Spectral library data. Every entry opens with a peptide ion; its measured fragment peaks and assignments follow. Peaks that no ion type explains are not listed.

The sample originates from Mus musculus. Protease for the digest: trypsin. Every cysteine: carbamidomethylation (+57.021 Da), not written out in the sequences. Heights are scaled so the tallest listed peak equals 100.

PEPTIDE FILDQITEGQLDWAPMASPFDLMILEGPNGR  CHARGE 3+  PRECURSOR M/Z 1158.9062
(500.26, 100)[y5] (1458.74, 61)[y13]
(742.38, 56)[y7] (159.09, 50)[immonium W]
(629.30, 41)[y6] (855.47, 34)[y8]
(300.14, 30)[internal APM] (229.10, 29)[internal PM]
(387.17, 28)[internal PMAS] (360.15, 28)[internal PFD]
(986.51, 27)[y9] (1546.77, 26)[y14 isotope]
(201.11, 23)[internal PM-CO] (1545.78, 23)[y14]
(443.24, 19)[y4] (1099.59, 18)[y10]
(1844.92, 17)[y17] (922.96, 17)[y17 2+]
(730.42, 16)[b6] (261.16, 15)[b2]
(617.33, 15)[b5] (473.24, 14)[internal PFDL]
(233.16, 13)[a2] (1616.80, 12)[y15]
(120.08, 11)[immonium F] (357.18, 11)[internal LDQ]
(1214.62, 11)[y11] (1374.70, 10)[b12 isotope]
(1373.69, 10)[b12] (489.27, 8)[b4]
(447.18, 8)[internal SPFD] (604.28, 8)[internal PFDLM]
(960.50, 8)[b8] (245.13, 8)[internal PF]
(217.13, 7)[internal PF-CO] (1145.59, 7)[b10]
(831.47, 7)[b7] (631.29, 7)[internal PMASPF]
(175.12, 6)[y1] (1630.80, 6)[b14]
(483.23, 6)[y5-NH3] (1258.65, 6)[b11]
Posterior probability: 99%